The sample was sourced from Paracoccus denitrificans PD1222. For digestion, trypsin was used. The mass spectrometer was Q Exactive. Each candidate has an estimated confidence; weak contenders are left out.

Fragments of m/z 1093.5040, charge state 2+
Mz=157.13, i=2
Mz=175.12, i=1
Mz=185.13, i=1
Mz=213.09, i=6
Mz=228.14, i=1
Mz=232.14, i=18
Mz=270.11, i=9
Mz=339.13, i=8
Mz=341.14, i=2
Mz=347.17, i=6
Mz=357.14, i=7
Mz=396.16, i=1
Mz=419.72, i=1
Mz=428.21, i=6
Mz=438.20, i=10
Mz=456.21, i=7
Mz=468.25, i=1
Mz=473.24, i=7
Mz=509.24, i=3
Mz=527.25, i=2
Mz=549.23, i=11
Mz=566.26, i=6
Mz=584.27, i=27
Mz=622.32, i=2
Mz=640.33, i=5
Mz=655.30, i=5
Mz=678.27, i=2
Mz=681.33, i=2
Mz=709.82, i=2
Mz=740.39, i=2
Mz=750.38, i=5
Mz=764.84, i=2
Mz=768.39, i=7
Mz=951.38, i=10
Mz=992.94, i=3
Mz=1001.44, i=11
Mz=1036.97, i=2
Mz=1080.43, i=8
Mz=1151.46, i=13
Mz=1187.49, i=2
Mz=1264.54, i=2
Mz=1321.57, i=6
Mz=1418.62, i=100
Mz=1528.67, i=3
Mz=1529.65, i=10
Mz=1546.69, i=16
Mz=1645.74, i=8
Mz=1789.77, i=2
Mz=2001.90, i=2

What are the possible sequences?
IAPDGSVQPGLAESWESDDGR (confidence 99%)

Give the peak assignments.
175.12,y1
232.14,y2
347.17,y3
549.23,y5
678.27,y6
951.38,y8
1080.43,y9
1151.46,y10
1264.54,y11
1321.57,y12
1418.62,y13
709.82,y13^2
1546.69,y14
1645.74,y15
2001.90,y19
1001.44,y19^2
1036.97,y20^2
185.13,b2
640.33,b7
768.39,b8
1528.67,y14-H2O
1529.65,y14-NH3
764.84,y14-H2O^2
622.32,b7-H2O
750.38,b8-H2O
157.13,a2
213.09,internal PD
228.14,internal VQ
270.11,internal PDG
341.14,internal APDG
357.14,internal PDGS
456.21,internal PDGSV
468.25,internal PGLAE
584.27,internal PDGSVQ

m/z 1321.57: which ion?
That peak, m/z 1321.57, is y12: the last 12 residues (GLAESWESDDGR), charge 1+.